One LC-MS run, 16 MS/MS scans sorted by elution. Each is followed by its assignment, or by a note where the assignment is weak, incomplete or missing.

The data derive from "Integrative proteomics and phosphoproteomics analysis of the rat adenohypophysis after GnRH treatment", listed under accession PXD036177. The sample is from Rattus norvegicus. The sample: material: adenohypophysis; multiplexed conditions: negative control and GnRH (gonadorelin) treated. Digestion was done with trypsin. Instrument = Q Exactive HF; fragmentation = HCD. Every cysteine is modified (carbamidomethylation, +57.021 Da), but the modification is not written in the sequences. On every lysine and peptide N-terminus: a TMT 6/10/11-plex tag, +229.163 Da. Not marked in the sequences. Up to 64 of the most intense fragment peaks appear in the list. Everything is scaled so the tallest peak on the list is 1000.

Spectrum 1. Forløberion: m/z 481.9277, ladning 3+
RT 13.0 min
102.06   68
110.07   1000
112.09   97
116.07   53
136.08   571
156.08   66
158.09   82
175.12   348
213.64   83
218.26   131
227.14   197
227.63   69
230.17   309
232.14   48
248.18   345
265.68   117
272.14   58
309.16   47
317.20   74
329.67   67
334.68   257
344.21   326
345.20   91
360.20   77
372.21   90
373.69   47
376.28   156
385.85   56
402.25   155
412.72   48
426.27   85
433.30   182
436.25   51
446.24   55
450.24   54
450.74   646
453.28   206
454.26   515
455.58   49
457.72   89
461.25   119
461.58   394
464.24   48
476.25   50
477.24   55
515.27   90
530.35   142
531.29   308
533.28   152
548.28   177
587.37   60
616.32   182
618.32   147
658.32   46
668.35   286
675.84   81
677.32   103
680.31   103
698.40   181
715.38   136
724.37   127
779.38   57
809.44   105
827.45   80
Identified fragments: 102.06 [E immonium]; 110.07 [H immonium]; 136.08 [Y immonium]; 227.63 [b2++]; 230.17 [tag ion]; 265.68 [y3++]; 309.16 [b3++]; 317.20 [b1]; 373.69 [b4++]; 376.28 [y1]; 426.27 [a2]; 433.30 [y2]; 436.25 [b2-H2O]; 454.26 [b2]; 457.72 [b6++]; 476.25 [parent-NH3+++]; 530.35 [y3]; 587.37 [y4]; 698.40 [y5]; 809.44 [y6-H2O]; 827.45 [y6]
Candidate sequences:
#1 SHYEE(-18.01)GPGK, probability 0.80
#2 SHYE(-18.01)EGPGK, probability 0.10
Positional isomers that this scan does not fully resolve.

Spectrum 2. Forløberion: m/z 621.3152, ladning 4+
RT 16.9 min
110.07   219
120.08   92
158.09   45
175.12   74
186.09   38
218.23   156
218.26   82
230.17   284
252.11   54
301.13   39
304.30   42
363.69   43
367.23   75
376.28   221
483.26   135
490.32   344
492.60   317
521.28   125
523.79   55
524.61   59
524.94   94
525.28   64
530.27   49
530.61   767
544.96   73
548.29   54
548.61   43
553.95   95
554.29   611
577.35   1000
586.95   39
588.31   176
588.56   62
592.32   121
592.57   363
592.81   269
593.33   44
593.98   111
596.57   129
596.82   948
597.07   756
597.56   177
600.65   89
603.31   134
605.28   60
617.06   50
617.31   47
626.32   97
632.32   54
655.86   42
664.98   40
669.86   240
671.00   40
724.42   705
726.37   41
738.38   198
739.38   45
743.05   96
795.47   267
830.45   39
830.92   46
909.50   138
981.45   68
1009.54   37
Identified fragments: 110.07 [H immonium]; 120.08 [F immonium]; 158.09 [NA-CO internal]; 186.09 [NA internal]; 230.17 [tag ion]; 252.11 [HN internal]; 363.69 [b4++]; 367.23 [b1]; 376.28 [y1]; 490.32 [y2]; 523.79 [y7++]; 577.35 [y3]; 586.95 [b11+++]; 596.82 [parent-H3PO4++++]; 597.07 [parent-H3PO4++++ 13C]; 617.06 [parent-NH3++++]; 617.31 [parent-NH3++++ 13C]; 664.98 [b13+++]; 669.86 [b8-H3PO4++]; 724.42 [y4]; 726.37 [b4]; 738.38 [b9-H3PO4++]; 795.47 [y5]; 830.92 [b11-H3PO4++]; 909.50 [y6]; 981.45 [b7-H3PO4]; 1009.54 [y14-H3PO4++]
Candidate sequences:
#1 HTEES(+79.97)GEKHNAFSNK, probability 0.95
PTMs: phosphorylation on S5 | Elemental formula: C95[13C]12H168N26[15N]3O36P

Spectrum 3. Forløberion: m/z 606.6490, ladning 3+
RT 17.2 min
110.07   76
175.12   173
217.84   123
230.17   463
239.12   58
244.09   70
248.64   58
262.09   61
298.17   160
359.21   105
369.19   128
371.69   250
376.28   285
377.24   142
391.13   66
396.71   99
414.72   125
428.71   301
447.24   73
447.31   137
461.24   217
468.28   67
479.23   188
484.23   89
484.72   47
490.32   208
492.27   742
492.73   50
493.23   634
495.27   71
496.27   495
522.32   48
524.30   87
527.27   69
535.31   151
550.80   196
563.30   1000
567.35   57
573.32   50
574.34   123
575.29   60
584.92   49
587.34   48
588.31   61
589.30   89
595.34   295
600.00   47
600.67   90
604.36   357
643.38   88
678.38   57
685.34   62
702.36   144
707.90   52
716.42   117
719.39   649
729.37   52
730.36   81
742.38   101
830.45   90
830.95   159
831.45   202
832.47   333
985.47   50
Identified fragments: 110.07 [H immonium]; 230.17 [tag ion]; 244.09 [NE internal]; 248.64 [b2++]; 262.09 [M(+15.99)N internal]; 298.17 [b3++]; 359.21 [b1]; 371.69 [b4++]; 376.28 [y1]; 391.13 [M(+15.99)NE internal]; 428.71 [b5++]; 468.28 [a2]; 484.23 [b6-H2O++]; 484.72 [b6-NH3++]; 490.32 [y2]; 493.23 [b6++]; 496.27 [b2]; 587.34 [y3-NH3]; 595.34 [b3]; 604.36 [y3]; 678.38 [b4-CH4SO]; 702.36 [y4-NH3]; 719.39 [y4]; 742.38 [b4]; 832.47 [y5]; 985.47 [b6]
Candidate sequences:
#1 EHVM(+15.99)NEIDNNK picked at isotope +1, probability 0.99
PTMs: oxidation on M4 | Elemental formula: C70[13C]8H127N19[15N]2O26S

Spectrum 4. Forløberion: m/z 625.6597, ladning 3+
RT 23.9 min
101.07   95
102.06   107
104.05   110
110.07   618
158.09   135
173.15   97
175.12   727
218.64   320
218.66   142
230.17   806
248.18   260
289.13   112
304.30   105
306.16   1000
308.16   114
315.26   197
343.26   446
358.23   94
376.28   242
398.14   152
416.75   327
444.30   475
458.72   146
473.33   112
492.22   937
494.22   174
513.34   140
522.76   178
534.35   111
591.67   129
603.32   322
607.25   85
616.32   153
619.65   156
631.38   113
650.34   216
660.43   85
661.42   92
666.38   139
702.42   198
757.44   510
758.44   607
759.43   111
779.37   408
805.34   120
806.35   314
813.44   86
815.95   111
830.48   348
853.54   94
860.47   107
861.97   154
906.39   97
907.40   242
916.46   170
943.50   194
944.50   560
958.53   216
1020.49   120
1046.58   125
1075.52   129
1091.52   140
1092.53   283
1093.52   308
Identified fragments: 101.07 [Q immonium]; 102.06 [E immonium]; 110.07 [H immonium]; 158.09 [y1-NH3]; 175.12 [y1]; 230.17 [tag ion]; 358.23 [b1]; 458.72 [b5++]; 522.76 [b6++]; 619.65 [parent-NH3+++]; 631.38 [y5]; 650.34 [b3]; 702.42 [y6]; 779.37 [b4]; 813.44 [y7-NH3]; 830.48 [y7]; 958.53 [y8]
Candidate sequences:
#1 QYEEHQQATELLR picked at isotope +1, probability 0.99
PTMs: only the fixed ones | Elemental formula: C78[13C]4H129N22[15N]O27

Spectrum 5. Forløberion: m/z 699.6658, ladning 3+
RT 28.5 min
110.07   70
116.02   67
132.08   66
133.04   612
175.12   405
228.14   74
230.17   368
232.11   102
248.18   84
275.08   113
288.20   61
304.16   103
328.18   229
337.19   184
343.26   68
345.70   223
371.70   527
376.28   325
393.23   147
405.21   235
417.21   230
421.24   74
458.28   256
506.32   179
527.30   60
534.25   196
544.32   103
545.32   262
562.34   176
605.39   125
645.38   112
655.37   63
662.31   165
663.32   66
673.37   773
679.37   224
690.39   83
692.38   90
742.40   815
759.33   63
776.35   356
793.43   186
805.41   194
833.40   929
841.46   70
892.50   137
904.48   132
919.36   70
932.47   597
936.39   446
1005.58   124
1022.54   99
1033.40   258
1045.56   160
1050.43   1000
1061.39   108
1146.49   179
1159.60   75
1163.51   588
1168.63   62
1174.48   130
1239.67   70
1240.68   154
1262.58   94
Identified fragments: 133.04 [C(cam) immonium]; 175.12 [y1]; 228.14 [LN internal]; 230.17 [tag ion]; 275.08 [NC internal]; 304.16 [y2]; 343.26 [b1]; 405.21 [y3]; 458.28 [b2]; 527.30 [b3-H2O]; 534.25 [y4]; 545.32 [b3]; 645.38 [a4]; 655.37 [b4-H2O]; 662.31 [y5]; 673.37 [b4]; 759.33 [y6-NH3]; 776.35 [y6]; 805.41 [a5]; 833.40 [b5]; 904.48 [a6]; 919.36 [y7-NH3]; 932.47 [b6]; 936.39 [y7]; 1033.40 [y8-NH3]; 1045.56 [b7]; 1050.43 [y8]; 1146.49 [y9-NH3]; 1159.60 [b8]; 1163.51 [y9]; 1262.58 [y10]
Candidate sequences:
#1 LDSQCVLNCNQETER picked at isotope +2, probability 0.99
PTMs: only the fixed ones | Elemental formula: C80[13C]4H140N25[15N]O32S2

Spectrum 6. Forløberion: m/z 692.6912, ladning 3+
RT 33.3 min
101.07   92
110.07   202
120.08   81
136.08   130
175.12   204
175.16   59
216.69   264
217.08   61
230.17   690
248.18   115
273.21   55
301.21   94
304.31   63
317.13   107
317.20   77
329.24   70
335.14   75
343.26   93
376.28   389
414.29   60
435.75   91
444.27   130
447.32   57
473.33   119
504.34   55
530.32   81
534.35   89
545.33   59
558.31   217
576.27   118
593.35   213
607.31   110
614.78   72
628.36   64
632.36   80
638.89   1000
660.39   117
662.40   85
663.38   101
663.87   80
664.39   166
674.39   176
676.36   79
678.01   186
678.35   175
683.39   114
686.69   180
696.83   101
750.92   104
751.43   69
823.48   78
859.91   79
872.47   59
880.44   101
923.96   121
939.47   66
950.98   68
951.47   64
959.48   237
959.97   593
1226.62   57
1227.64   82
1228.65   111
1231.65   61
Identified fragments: 101.07 [Q immonium]; 230.17 [tag ion]; 317.20 [b1]; 376.28 [y1]; 447.32 [y2]; 534.35 [y3]; 662.40 [y4]; 678.35 [y11++]; 686.69 [parent-H2O+++]; 880.44 [y14++]
Candidate sequences:
#1 SCMLTGTPESVQSAK and a sodium ion in place of a proton (+21.982 Da), position not fixed by the fragments, probability 0.40

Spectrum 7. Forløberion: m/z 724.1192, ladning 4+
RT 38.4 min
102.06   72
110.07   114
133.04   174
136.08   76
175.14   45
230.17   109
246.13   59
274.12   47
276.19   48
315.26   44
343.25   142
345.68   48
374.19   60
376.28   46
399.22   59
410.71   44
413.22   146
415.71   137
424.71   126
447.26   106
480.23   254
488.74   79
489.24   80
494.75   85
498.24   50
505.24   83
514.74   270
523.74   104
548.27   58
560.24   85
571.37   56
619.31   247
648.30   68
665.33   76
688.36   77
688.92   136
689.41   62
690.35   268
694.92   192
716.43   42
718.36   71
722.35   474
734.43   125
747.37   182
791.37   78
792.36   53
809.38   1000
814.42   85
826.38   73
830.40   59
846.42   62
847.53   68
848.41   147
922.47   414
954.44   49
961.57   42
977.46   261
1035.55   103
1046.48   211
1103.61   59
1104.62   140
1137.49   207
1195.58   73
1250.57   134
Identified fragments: -
Candidate sequences: no reliable match

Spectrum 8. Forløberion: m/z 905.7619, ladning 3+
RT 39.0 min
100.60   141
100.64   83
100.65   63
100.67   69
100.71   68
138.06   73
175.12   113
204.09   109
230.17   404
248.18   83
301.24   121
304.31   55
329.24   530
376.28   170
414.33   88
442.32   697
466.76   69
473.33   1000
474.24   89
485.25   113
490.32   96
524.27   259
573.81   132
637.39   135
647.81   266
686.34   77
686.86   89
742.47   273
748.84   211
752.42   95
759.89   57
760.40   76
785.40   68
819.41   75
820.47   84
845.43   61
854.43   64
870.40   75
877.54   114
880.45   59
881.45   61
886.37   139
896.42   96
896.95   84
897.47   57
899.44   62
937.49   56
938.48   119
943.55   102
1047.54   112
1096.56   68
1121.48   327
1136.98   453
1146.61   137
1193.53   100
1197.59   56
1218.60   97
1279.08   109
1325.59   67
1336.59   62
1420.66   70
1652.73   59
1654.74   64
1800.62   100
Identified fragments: 230.17 [tag ion]; 301.24 [a1]; 329.24 [b1]; 376.28 [y1]; 414.33 [a2]; 442.32 [b2]; 473.33 [y2]; 647.81 [y8++]; 748.84 [y10++]; 886.37 [y12++]; 943.55 [b7]; 1121.48 [b17++]; 1136.98 [y17++]; 1193.53 [y18++]; 1218.60 [b9]; 1420.66 [b11]
Candidate sequences:
#1 VIPFAADCDSDECTCRDPK picked at isotope +1, probability 0.85
PTMs: only the fixed ones | Elemental formula: C107[13C]8H182N28[15N]2O39S3

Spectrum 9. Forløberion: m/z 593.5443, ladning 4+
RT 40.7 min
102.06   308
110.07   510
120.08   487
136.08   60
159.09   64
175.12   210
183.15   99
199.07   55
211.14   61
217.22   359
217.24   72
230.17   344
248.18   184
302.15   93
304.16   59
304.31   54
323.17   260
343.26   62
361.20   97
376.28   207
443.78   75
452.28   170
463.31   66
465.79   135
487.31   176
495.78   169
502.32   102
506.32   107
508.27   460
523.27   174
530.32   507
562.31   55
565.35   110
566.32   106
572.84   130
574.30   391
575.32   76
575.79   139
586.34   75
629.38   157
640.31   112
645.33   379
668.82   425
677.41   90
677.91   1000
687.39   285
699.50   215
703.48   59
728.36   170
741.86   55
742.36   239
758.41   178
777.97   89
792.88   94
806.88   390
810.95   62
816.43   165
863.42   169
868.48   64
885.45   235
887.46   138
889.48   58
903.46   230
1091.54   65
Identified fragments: 102.06 [E immonium]; 110.07 [H immonium]; 120.08 [F immonium]; 159.09 [W immonium]; 175.12 [y1]; 230.17 [tag ion]; 323.17 [y4++]; 361.20 [y2]; 495.78 [b4++]; 508.27 [y3]; 575.79 [b5++]; 640.31 [b6++]; 645.33 [y4]; 668.82 [b7++]; 742.36 [b8++]; 758.41 [y5]; 806.88 [b9++]; 863.42 [b10++]; 887.46 [y6]; 1091.54 [y8]
Candidate sequences:
#1 CKENCEGFELHFWR picked at isotope +1, probability 0.99
PTMs: only the fixed ones | Elemental formula: C100[13C]8H158N26[15N]2O28S2

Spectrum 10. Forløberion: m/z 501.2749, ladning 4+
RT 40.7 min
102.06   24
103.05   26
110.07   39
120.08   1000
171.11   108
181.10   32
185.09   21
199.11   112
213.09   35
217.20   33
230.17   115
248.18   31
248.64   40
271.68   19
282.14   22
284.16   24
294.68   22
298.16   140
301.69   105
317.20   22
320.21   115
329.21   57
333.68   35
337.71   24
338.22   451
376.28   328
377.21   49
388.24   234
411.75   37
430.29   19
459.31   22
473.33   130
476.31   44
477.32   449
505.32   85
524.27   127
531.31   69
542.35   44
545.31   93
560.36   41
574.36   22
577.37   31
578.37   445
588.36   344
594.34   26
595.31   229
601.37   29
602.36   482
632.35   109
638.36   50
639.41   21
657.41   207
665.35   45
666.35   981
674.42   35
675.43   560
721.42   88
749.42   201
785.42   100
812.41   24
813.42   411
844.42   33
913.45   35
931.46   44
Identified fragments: 102.06 [E immonium]; 230.17 [tag ion]; 301.69 [y3++]; 317.20 [b1]; 376.28 [y1]; 430.29 [b2]; 505.32 [y2]; 545.31 [b3]; 632.35 [b4]; 844.42 [b6]; 913.45 [b7-H2O]; 931.46 [b7]
Candidate sequences:
#1 SIDSPDSLENIPEK, probability 0.95
PTMs: only the fixed ones | Elemental formula: C81[13C]8H146N18[15N]2O31

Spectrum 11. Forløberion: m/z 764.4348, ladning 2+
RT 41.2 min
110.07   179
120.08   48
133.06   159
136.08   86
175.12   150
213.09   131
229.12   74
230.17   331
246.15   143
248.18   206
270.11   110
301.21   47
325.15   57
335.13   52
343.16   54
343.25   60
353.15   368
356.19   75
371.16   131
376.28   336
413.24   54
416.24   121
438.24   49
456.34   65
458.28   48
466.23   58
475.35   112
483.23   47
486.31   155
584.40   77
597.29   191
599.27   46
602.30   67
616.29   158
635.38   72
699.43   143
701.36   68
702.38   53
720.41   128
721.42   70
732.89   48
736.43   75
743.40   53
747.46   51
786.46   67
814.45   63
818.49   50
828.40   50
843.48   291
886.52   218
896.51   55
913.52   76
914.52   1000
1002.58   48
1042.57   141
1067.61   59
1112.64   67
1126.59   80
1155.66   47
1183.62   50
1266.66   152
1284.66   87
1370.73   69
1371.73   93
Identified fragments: 175.12 [y1]; 230.17 [tag ion]; 301.21 [b1]; 356.19 [y3-NH3]; 416.24 [b2]; 486.31 [y4]; 602.30 [b4]; 701.36 [b5]; 786.46 [a6]; 814.45 [b6]; 913.52 [b7]; 1042.57 [b8]; 1112.64 [y10]; 1155.66 [b9]
Candidate sequences:
#1 AN(+0.98)GEVIVEIPTR, probability 0.90
PTMs: deamidation on N2 | Elemental formula: C64[13C]4H115N16[15N]O22

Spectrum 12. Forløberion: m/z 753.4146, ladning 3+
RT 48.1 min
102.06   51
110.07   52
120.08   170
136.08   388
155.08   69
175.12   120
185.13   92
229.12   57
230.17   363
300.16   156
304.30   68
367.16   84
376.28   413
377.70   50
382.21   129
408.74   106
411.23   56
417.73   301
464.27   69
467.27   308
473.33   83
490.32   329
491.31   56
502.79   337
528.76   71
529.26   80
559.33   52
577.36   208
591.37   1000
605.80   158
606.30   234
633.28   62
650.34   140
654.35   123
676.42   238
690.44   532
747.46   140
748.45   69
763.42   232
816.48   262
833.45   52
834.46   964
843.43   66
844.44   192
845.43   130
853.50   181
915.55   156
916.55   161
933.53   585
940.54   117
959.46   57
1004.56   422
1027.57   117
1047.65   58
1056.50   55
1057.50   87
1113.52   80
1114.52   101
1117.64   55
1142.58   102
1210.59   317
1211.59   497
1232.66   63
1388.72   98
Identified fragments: 120.08 [F immonium]; 175.12 [y1]; 230.17 [tag ion]; 464.27 [b2]; 528.76 [y10++]; 529.26 [y10++ 13C]; 577.36 [b3]; 605.80 [y12++]; 606.30 [y12++ 13C]; 676.42 [b4]; 747.46 [b5]; 816.48 [b6-H2O]; 844.44 [y8]; 915.55 [b7-H2O]; 916.55 [b7-H2O 13C]; 959.46 [y9]; 1056.50 [y10]; 1057.50 [y10 13C]; 1113.52 [y11]; 1114.52 [y11 13C]; 1210.59 [y12]; 1211.59 [y12 13C]
Candidate sequences:
#1 SFLVASVLPGPDGNVNSPTR picked at isotope +2, probability 0.99
PTMs: only the fixed ones | Elemental formula: C97[13C]4H163N26[15N]O31

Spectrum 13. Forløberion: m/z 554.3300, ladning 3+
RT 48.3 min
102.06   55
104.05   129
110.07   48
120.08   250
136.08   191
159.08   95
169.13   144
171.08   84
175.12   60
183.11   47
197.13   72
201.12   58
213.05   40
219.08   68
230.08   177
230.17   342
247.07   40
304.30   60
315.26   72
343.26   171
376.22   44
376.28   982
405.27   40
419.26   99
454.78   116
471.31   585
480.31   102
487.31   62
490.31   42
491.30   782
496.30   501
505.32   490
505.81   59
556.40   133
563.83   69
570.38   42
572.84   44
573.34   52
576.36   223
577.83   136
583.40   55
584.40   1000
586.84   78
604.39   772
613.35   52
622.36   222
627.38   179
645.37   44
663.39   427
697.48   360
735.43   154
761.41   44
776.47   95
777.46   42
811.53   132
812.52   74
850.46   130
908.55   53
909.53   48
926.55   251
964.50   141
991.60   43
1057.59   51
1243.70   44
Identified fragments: 104.05 [M immonium]; 219.08 [N(+0.98)M-CO internal]; 230.08 [NN(+0.98) internal]; 230.17 [tag ion]; 247.07 [N(+0.98)M internal]; 315.26 [a1]; 343.26 [b1]; 376.28 [y1]; 471.31 [b2]; 491.30 [y2]; 556.40 [a3]; 584.40 [b3]; 586.84 [y8-H2O++]; 604.39 [y3]; 697.48 [b4]; 735.43 [y4]; 811.53 [b5]; 850.46 [y5]; 909.53 [b6-NH3]; 926.55 [b6]; 964.50 [y6]; 1057.59 [b7]
Candidate sequences:
#1 IQLINN(+0.98)MLDK, probability 0.98
PTMs: deamidation on N6 | Elemental formula: C68[13C]8H131N15[15N]2O21S

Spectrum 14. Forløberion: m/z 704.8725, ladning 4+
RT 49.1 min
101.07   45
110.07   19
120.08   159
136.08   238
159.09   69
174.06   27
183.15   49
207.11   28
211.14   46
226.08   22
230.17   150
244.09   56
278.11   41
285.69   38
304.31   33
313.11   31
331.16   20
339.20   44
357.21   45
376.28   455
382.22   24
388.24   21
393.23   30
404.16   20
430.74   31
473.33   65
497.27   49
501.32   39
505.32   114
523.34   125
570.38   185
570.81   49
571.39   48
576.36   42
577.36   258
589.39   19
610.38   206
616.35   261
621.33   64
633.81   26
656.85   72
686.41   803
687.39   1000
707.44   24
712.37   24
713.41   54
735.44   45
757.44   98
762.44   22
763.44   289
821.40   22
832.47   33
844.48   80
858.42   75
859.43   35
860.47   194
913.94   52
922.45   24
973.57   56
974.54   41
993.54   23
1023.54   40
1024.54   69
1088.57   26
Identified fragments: 101.07 [Q immonium]; 110.07 [H immonium]; 120.08 [F immonium]; 136.08 [Y immonium]; 159.09 [W immonium]; 230.17 [tag ion]; 285.69 [y3++]; 339.20 [PLQ internal]; 376.28 [y1]; 393.23 [b1]; 404.16 [QGW(+31.99) internal]; 473.33 [y2]; 497.27 [y8++]; 570.38 [y3]; 570.81 [y9++]; 577.36 [b3]; 621.33 [y10++]; 656.85 [y11++]; 707.44 [y4]; 712.37 [y12-NH3++]; 735.44 [a4]; 763.44 [b4]; 821.40 [y13-NH3++]; 858.42 [y14++]; 913.94 [y15-NH3++]; 922.45 [y15++]; 973.57 [b6]; 993.54 [y8]
Candidate sequences:
#1 YIAWPLQGW(+31.99)QATFGGGDHPPK, probability 0.85
PTMs: dioxidation on W9 | Elemental formula: C127[13C]8H192N30[15N]2O34

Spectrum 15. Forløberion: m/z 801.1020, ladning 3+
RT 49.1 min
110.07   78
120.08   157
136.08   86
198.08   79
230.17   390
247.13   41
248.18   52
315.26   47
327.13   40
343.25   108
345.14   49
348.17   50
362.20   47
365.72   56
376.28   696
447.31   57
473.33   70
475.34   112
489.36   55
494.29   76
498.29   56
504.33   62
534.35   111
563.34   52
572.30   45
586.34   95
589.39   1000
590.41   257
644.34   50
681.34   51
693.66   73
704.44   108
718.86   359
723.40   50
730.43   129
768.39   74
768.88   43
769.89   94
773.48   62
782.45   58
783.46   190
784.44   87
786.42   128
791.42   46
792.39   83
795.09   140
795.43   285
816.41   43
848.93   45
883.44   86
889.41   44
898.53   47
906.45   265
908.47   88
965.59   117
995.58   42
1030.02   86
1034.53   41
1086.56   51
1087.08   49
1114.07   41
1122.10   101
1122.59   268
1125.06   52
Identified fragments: 110.07 [H immonium]; 120.08 [F immonium]; 230.17 [tag ion]; 315.26 [a1]; 343.25 [b1]; 362.20 [b4++]; 376.28 [y1]; 489.36 [y2]; 586.34 [b3]; 590.41 [y3]; 644.34 [y9-NH3++]; 718.86 [b10++]; 723.40 [b4]; 792.39 [b11++]; 795.09 [parent-H2O+++]; 795.43 [parent-NH3+++]; 848.93 [b12++]; 906.45 [b13++]; 908.47 [y13++]; 965.59 [y6]; 1030.02 [y15++]
Candidate sequences:
#1 LNEHFLNTTDFLDTIK with a sodium ion in place of a proton (+21.982 Da) (unlocalised), probability 0.90

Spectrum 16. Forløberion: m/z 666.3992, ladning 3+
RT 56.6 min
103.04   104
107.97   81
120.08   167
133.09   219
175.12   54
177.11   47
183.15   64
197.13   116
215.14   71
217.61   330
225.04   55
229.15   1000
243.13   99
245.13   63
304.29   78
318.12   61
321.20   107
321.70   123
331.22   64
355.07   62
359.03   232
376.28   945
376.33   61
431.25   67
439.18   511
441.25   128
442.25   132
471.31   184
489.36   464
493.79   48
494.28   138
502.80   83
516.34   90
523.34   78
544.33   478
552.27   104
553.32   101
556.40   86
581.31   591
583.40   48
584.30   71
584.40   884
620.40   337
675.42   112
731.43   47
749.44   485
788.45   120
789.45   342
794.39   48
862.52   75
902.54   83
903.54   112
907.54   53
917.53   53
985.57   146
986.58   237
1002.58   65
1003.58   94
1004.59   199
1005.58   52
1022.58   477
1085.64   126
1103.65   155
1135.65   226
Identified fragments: 376.28 [y1]; 439.18 [PPED internal]; 471.31 [b2]; 489.36 [y2]; 552.27 [PPEDL internal]; 556.40 [a3]; 584.40 [b3]; 620.40 [y3]; 731.43 [y4-H2O]; 749.44 [y4]; 862.52 [y5]; 907.54 [b6]; 1022.58 [b7]; 1135.65 [b8]
Candidate sequences:
#1 LQIPPEDLIEMLK, probability 0.99
PTMs: only the fixed ones | Elemental formula: C86[13C]8H159N17[15N]2O25S